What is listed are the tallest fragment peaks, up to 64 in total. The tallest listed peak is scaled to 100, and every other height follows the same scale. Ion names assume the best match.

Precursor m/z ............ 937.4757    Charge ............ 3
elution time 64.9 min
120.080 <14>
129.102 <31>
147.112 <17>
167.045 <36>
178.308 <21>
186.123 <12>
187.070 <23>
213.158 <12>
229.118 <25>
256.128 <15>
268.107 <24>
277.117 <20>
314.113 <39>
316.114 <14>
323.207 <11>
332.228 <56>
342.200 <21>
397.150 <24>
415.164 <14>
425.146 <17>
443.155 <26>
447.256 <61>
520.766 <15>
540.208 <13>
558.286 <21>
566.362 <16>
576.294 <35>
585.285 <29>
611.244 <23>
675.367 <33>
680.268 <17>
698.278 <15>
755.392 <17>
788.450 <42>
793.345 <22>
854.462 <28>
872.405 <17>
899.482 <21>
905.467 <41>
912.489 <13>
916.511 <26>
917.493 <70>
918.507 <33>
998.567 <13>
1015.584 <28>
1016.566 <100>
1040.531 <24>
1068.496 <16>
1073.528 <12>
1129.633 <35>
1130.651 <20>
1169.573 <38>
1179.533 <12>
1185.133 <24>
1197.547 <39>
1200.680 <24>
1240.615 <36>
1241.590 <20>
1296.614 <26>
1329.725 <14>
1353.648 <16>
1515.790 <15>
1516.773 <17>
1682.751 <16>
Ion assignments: no assignments
Possible identities: unassigned

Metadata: The sample was digested using trypsin. Acquisition: HCD on Orbitrap Fusion Lumos.